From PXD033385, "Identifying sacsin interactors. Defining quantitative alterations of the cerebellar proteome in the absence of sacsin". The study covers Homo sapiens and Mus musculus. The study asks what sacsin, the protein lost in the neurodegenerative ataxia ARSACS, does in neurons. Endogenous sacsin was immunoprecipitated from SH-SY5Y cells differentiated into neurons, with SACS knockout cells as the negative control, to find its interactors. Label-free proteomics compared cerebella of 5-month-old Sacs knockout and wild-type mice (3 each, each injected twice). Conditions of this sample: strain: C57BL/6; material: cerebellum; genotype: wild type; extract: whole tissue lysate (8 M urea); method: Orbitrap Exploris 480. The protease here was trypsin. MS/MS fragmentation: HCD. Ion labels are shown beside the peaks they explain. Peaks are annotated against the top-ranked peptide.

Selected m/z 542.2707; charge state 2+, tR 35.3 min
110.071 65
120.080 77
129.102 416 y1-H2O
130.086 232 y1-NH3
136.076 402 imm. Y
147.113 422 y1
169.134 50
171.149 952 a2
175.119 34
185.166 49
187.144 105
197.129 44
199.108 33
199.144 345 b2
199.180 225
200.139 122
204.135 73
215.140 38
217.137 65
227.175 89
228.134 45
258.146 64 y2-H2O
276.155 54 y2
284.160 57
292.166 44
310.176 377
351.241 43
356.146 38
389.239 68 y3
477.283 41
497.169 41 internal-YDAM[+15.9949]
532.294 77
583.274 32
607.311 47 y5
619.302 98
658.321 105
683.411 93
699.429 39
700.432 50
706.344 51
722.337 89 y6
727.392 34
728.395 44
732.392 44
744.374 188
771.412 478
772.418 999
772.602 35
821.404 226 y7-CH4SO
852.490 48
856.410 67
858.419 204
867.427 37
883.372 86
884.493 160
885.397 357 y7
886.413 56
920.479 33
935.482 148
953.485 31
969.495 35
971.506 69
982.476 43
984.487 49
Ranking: {"VVYDAM[+15.9949]IEK": 0.99}
Modified residues: oxidation on M6 | Molecular formula: C48H78N10O16S | Precursor mass error: -4.6 ppm | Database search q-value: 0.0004 | From protein: Receptor-type tyrosine-protein phosphatase zeta (Ptprz1, B9EKR1) | Position in protein: 337-345 | Protein's organism: Mus musculus